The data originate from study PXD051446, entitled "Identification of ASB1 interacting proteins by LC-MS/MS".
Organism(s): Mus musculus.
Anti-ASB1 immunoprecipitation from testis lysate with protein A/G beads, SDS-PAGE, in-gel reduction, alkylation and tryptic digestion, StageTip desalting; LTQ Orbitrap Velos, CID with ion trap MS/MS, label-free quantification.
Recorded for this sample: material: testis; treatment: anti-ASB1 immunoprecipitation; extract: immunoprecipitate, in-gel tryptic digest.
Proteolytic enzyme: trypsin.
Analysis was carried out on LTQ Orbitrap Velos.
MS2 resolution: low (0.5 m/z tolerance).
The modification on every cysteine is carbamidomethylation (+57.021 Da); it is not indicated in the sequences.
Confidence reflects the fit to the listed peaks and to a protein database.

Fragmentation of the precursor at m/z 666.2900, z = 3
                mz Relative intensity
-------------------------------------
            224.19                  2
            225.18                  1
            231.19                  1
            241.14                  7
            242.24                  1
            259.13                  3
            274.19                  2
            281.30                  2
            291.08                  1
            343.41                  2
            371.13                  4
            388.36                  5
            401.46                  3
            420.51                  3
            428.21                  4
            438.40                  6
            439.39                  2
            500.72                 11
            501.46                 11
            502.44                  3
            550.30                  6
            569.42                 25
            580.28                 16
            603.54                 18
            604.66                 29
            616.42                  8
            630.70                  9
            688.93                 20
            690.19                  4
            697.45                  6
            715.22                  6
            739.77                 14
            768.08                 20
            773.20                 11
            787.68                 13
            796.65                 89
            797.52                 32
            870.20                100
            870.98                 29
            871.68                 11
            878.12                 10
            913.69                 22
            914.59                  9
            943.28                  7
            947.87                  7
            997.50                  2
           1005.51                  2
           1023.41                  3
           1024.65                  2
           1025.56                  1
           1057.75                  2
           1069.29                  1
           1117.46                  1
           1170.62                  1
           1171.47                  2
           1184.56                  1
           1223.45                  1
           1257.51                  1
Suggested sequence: NGSFGGTFNDCRDPAPER
Match confidence: confident, 99%
Calculated monoisotopic mass: 1995.8493 Da | Matched intensity: 57% | Backbone bonds with an ion: 9 of 17 | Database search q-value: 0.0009 | Species: Mus musculus | Order not shown by the fragments: N1-G2, F8-D10, C11-D13, P14-A15, P16-R18
Interpreted peaks: 870.20 is y15²⁺ | 796.65 is y14²⁺ | 569.42 is y5 | 913.69 is y16²⁺ | 768.08 is y13²⁺ | 688.93 is y11²⁺ | 580.28 is y15³⁺ | 739.77 is y12²⁺ | 787.68 is y14-H2O²⁺ or y14-NH3²⁺ | 500.72 is y8²⁺ | 241.14 is b3-H2O | 715.22 is b13²⁺ | 401.46 is y3 | 259.13 is b3 | 997.50 is b10